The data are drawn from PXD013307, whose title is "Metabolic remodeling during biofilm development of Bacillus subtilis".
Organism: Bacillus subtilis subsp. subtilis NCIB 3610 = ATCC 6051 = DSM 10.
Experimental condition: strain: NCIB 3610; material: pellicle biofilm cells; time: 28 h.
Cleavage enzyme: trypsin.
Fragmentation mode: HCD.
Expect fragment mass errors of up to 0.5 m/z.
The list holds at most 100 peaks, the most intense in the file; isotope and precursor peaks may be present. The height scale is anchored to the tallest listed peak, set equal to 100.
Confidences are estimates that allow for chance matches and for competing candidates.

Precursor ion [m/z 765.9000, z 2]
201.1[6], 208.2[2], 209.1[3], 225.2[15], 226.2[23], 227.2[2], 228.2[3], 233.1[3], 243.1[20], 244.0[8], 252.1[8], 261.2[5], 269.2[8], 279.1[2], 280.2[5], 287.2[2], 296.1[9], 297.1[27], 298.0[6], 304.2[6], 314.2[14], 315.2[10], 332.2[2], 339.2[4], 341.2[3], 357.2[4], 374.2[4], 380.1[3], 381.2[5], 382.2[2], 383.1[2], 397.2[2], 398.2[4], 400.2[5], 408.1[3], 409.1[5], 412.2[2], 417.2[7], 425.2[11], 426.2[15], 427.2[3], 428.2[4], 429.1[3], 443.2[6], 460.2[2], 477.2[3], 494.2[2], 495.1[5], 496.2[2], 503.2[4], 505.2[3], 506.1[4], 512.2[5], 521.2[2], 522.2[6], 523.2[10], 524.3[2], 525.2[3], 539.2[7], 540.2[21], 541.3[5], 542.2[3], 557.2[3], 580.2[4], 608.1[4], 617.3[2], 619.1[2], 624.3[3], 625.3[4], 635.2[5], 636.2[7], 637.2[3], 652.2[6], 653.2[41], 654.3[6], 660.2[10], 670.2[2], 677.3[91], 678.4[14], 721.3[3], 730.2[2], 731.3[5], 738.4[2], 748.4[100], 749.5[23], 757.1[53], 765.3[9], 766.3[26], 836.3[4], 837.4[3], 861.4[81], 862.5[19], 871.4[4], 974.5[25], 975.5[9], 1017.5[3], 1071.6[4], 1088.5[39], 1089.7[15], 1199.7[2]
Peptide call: QNAENLLAPYLER
Conf.: high
Other possibilities: none
Modifications: none | Chemical formula: C67H107N19O22 | Calculated mass: 1529.7838 Da | Mass error: +1.1 ppm | Matched intensity: 74% | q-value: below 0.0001 | Protein match: Pulcherriminic acid synthase (cypX, O34926) | Residues: 110-122 | Taxon: Bacillus subtilis | Order not fixed by the main ion series: Q1-N2, E12-R13
Fragment ions: 225.2: b2-H2O, 226.2: b2-NH3, 243.1: b2, 296.1: b3-H2O, 297.1: b3-NH3, 304.2: y2, 314.2: b3, 400.2: y3-NH3, 417.2: y3, 425.2: b4-H2O, 426.2: b4-NH3, 427.2: b4-NH3 iso1, 443.2: b4, 539.2: b5-H2O, 540.2: b5-NH3, 541.3: b5-NH3 iso1, 557.2: b5, 580.2: y4, 652.2: b6-H2O, 653.2: b6-NH3, 654.3: b6-NH3 iso1, 660.2: y5-NH3, 670.2: b6, 677.3: y5, 678.4: y5 iso1, 731.3: y6-NH3, 748.4: y6, 749.5: y6 iso1, 757.1: precursor-H2O++, 836.3: b8-H2O, 861.4: y7, 862.5: y7 iso1, 974.5: y8, 975.5: y8 iso1, 1071.6: y9-NH3, 1088.5: y9, 1089.7: y9 iso1